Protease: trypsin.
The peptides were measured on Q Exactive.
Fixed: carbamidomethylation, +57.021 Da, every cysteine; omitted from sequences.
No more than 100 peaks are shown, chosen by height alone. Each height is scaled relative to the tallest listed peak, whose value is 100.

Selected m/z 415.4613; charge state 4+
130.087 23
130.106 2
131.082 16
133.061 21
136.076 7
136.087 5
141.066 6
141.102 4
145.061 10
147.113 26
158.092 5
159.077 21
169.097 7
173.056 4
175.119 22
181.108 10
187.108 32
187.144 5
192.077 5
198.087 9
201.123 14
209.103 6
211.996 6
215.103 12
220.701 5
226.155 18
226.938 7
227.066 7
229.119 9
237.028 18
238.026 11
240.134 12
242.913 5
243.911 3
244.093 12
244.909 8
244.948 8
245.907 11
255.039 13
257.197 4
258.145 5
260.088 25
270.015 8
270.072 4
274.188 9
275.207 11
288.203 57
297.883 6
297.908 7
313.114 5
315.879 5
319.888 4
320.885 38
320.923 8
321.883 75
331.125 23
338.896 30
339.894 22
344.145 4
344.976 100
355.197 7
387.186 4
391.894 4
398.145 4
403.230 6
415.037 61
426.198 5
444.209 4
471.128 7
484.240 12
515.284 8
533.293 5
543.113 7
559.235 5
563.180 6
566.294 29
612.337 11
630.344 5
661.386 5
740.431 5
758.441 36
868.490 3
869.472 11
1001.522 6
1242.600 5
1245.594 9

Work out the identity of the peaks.
y_1 +K at 147.113 | y_2 +K at 275.207 | y_4 +EE at 533.293 | y_5 +K at 661.386 | y_6 +P at 758.441 | y_8 +DQ at 1001.522 | b_2 +AS at 159.077 | b_4 +GD at 331.125 | b_5 +L at 444.209 | b_6 +D at 559.235 | y_1-NH3 at 130.087 | y_2-H2O at 257.197 | y_4-H2O at 515.284 | y_4-H2O++ at 258.145 | y_6-H2O at 740.431 | y_7-H2O at 868.490 | y_7-NH3 at 869.472 | b_2-H2O at 141.066 | b_3-H2O at 198.087 | b_4-H2O at 313.114 | b_5-H2O at 426.198 | a_2 at 131.082 | int. SGD at 260.088 | int. DLD at 344.145 | int. PKE at 355.197 | int. KEE at 387.186 | int. PKEE at 484.240 | int. PKEEK at 612.337

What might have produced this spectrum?
ASGDLDVDQPKEEKK (very strong, 99%)

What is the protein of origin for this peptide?
Latent-transforming growth factor beta-binding protein 1 (LTBP1, F6W6E8), residues 1327 to 1341.

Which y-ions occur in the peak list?
y1, y2, y4, y5, y6 and y8.

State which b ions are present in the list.
b2, b4, b5 and b6.

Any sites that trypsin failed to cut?
The number of missed sites is 2: after K11 and K14.